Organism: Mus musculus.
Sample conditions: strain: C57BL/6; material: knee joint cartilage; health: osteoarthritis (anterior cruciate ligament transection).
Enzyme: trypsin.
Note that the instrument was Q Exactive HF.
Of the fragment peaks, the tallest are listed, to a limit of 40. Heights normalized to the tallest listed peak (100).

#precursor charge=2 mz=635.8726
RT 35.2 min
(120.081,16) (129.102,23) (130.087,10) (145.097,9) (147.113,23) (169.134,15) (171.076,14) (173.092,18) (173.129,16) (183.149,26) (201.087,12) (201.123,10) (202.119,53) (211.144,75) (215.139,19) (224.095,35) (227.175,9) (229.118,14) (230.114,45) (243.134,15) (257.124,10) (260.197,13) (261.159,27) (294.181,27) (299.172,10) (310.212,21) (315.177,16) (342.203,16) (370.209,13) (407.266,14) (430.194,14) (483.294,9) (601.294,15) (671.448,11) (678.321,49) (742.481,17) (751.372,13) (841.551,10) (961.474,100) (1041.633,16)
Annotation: y(1) = 147.113; y(2) = 260.197; y(6) = 671.448; y(7) = 742.481; y(8) = 841.551; y(10) = 1041.633; b(2) = 230.114; b(4) = 430.194; y(1)-H2O = 129.102; y(1)-NH3 = 130.087; a(2) = 202.119; internal AGQ = 257.124; internal GQL = 299.172; internal AGQL = 370.209
Ranked matches:
#1 (+57.02)-TAAEVAGQLIIK [tentative]
Observed mass: 1269.731 Da